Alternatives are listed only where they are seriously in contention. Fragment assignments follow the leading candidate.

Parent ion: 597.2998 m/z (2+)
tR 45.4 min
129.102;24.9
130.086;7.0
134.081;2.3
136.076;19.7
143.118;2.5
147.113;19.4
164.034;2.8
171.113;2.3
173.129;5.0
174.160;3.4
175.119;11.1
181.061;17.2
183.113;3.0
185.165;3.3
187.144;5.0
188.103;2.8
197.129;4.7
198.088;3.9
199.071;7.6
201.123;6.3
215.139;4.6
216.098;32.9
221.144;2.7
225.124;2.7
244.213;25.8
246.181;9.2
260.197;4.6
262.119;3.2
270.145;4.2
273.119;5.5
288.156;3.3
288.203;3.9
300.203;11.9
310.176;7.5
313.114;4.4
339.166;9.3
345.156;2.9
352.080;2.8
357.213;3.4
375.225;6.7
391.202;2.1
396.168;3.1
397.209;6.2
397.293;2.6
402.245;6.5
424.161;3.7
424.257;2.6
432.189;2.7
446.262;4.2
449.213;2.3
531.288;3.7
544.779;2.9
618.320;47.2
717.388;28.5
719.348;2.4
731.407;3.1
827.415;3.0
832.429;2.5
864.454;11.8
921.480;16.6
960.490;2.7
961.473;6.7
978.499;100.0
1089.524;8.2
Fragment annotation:
175.12 → y1 +R
288.20 → y2 +L
402.25 → y3 +N
531.29 → y4 +E
618.32 → y5 +S
717.39 → y6 +V
864.45 → y7 +F
921.48 → y8 +G
978.50 → y9 +G
216.10 → b2 +SQ
273.12 → b3 +G
960.49 → y9-H2O
961.47 → y9-NH3
1089.52 → y10-NH3
544.78 → y10-H2O^2
198.09 → b2-H2O
199.07 → b2-NH3
313.11 → b4-NH3
188.10 → a2
262.12 → internal-GGF
Sequences that fit:
1. SQGGFVSENLR (prob. 0.99)
Formula: C50H80N16O18
Precursor error: +1.2 ppm
Cleavages seen: 9 of 10
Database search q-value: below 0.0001
Protein's organism: Entamoeba histolytica
Stretches of unproven order: S1-Q2

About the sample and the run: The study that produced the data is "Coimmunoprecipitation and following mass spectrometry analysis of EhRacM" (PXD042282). This sample is of Entamoeba histolytica HM-1:IMSS origin. Sample conditions: strain: HM-1:IMSS; material: trophozoites; genotype: HA-EhRacM overexpression; treatment: DSP crosslinking; medium: BIS medium; extract: anti-HA co-immunoprecipitation eluate. Protease: trypsin. Tandem mass spectra were obtained on Orbitrap Fusion Lumos.